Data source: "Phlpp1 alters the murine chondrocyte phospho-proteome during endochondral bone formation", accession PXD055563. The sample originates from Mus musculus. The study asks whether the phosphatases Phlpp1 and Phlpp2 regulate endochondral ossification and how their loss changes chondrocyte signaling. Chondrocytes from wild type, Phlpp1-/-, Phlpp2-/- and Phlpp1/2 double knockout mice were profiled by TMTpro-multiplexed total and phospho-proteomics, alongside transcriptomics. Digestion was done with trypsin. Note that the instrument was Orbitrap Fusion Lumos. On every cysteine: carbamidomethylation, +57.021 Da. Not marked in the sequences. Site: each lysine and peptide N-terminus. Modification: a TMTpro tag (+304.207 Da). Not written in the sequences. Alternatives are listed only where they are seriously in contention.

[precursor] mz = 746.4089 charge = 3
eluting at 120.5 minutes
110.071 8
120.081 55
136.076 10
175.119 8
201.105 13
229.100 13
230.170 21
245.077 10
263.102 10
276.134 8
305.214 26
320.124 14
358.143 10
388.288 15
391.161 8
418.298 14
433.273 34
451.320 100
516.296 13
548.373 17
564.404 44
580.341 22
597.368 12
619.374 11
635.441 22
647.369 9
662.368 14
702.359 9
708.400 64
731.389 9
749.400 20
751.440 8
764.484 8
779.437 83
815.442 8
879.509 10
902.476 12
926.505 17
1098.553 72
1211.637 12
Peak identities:
y1 +K 451.320
y2 +I 564.404
y3 +A 635.441
y4 +E 764.484
y5 +D 879.509
b1 +Q 433.273
b2 +F 580.341
b3 +Q 708.400
b4 +A 779.437
b5 +F 926.505
b7 +GD 1098.553
b8 +L 1211.637
a4 751.440
internal DE 245.077
internal FD 263.102
internal FQ 276.134
internal FGD 320.124
internal AFGD 391.161
F immonium 120.081
whole tag 305.214
Likeliest peptide: QFQAFGDLFDEAIK
ID confidence: 0.99
Mods: only the fixed ones
Chemical formula: C92[13C]14H159N19[15N]4O29
Error: +1.1 ppm
Matched intensity: 72%
Backbone bonds with an ion: 12 of 13
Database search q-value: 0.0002
Species: Mus musculus
Precursor neutral mass: 2236.205 Da
Order taken from the database: G6-D7
Likely interfering peptide: IEDSINEDLSLADLMPR (3+, m/z 745.72): y1 175.119, y4 516.296, b3 662.368, y6 702.359, b4 749.400, y7 815.442, y8 902.476